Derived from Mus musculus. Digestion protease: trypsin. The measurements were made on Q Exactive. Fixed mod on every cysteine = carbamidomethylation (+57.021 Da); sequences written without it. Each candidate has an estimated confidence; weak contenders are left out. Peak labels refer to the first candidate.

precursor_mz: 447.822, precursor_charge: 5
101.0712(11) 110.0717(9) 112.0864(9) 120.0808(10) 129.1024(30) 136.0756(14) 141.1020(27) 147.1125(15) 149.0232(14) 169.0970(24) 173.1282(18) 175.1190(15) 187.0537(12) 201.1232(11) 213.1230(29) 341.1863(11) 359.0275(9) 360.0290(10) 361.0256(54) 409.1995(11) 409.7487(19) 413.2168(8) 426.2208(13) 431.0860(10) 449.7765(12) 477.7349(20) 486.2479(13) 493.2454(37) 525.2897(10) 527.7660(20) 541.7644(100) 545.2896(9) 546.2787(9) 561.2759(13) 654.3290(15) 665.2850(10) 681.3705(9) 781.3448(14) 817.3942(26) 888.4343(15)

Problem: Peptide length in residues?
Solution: Peptide length = 19 residues.

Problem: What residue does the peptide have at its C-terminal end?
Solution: R (arginine).

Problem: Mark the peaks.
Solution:
mz,ion
101.0712,immonium Q
110.0717,immonium H
112.0864,immonium R-NH3
136.0756,immonium Y
141.1020,internal-PA-CO
169.0970,internal-PA
175.1190,y(1)
409.1995,y(6)²⁺
413.2168,b(7)²⁺
426.2208,y(3)
477.7349,b(8)²⁺
493.2454,y(8)²⁺
525.2897,y(4)
541.7644,b(9)²⁺
654.3290,y(5)
817.3942,y(6)
888.4343,y(7)

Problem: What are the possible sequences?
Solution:
- TSTLRHEEQPAPAYEVHNR | 99%

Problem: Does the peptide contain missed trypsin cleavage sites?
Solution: 1 left uncut: after R5.

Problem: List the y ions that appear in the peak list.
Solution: y1, y3, y4, y5, y6, y7 and y8.